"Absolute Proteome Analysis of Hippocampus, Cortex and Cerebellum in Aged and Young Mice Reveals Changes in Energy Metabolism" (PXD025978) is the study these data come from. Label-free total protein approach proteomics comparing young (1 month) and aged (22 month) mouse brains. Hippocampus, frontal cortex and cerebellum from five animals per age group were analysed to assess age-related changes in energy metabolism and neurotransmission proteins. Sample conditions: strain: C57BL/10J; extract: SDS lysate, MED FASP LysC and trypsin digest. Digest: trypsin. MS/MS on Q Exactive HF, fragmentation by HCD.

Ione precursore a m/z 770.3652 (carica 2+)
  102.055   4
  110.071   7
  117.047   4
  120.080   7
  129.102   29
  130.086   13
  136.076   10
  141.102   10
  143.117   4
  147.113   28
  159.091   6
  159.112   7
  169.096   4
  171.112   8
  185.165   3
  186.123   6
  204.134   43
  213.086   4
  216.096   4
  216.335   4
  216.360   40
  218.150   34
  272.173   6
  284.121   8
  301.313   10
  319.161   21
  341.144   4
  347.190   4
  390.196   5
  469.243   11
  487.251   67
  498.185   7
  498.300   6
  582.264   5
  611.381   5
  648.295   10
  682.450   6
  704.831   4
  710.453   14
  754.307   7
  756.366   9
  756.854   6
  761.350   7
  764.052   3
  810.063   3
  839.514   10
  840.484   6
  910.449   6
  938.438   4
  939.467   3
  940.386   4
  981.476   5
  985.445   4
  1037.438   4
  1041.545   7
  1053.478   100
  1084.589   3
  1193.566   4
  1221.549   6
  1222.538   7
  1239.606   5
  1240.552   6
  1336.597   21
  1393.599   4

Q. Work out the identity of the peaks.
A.
| m/z | ion |
|---|---|
| 147.113 | y1 +K |
| 204.134 | y2 +G |
| 319.161 | y3 +N[+0.9840] |
| 390.196 | y4 +A |
| 487.251 | y5 +P |
| 1240.552 | y11 |
| 1053.478 | b8 |
| 1336.597 | b11 +PAN[+0.9840] |
| 129.102 | y1-H2O |
| 130.086 | y1-NH3 |
| 186.123 | y2-H2O |
| 1222.538 | y11-H2O |
| 272.173 | a2 |
| 141.102 | int PA-CO |
| 169.096 | int PA |
| 213.086 | int DP |
| 284.121 | int DPA |
| 341.144 | int PAN[+0.9840]G |
| 582.264 | int DRYF |
| 120.080 | F immonium |
| 136.076 | Y immonium |
| 159.091 | W immonium |

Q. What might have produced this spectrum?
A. LWGDRYFDPAN[+0.9840]GK - secure

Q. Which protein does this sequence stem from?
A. Elongation factor 2 (Eef2, P58252), residues 260 to 272.

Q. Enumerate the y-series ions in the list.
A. y1, y2, y3, y4, y5 and y11.